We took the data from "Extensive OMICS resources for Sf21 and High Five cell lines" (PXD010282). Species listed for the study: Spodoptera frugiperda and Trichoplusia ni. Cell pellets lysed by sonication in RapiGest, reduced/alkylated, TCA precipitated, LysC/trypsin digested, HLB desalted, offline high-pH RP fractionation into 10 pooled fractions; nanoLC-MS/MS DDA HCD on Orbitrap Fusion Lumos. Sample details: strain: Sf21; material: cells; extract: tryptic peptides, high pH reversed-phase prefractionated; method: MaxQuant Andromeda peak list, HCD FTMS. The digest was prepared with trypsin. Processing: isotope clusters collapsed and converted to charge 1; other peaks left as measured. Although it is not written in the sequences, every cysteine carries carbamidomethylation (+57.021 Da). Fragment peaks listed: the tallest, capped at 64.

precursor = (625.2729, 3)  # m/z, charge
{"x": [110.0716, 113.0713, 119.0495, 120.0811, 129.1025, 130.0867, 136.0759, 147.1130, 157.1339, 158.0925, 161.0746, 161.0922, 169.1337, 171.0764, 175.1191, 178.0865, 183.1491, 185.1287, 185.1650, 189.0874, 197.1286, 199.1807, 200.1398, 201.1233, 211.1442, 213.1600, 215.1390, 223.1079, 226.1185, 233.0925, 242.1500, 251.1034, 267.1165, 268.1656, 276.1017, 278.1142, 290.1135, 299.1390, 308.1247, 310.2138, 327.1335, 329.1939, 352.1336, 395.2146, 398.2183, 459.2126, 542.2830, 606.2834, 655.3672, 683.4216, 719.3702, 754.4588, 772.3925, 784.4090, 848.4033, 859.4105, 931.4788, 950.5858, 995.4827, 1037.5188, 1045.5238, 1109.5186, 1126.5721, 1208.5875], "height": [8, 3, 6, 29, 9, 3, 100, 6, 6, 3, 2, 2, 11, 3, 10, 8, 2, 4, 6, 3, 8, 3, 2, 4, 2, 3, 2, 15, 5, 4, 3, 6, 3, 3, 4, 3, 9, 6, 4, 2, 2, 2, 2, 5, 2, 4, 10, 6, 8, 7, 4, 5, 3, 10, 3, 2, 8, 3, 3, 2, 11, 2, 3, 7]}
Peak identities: y1 = 175.12; y3 = 459.21; y4 = 606.28; y5 = 719.37; y6 = 848.40; y7 = 995.48; y8 = 1109.52; b2 = 251.10; b3 = 308.12; y1-17 = 158.09; y3-64 = 395.21; y4-64 = 542.28; y5-64 = 655.37; y6-64 = 784.41; y7-64 = 931.48; y8-64 = 1045.52; y9-64 = 1208.59; b2-18 = 233.09; b3-18 = 290.11; a2 = 223.11; SGM internal = 276.10; YN internal = 278.11; YY-28 internal = 299.14; YY internal = 327.13; GMY internal = 352.13; IFH internal = 398.22; imm. H = 110.07; imm. F = 120.08; imm. Y = 136.08
Match: YSGMYYNFEIFHM(+15.99)R
Match confidence: 99%
PTMs: oxidation on M13; Chemical formula: C87H116N20O23S2; Monoisotopic mass: 1872.7964 Da; Share of listed intensity explained: 67%; Bonds covered: 9 of 13; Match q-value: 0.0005; Measured neutral mass: 1872.797 Da; Stretches of unproven order: Y1-S2, M4-Y6, H12-M13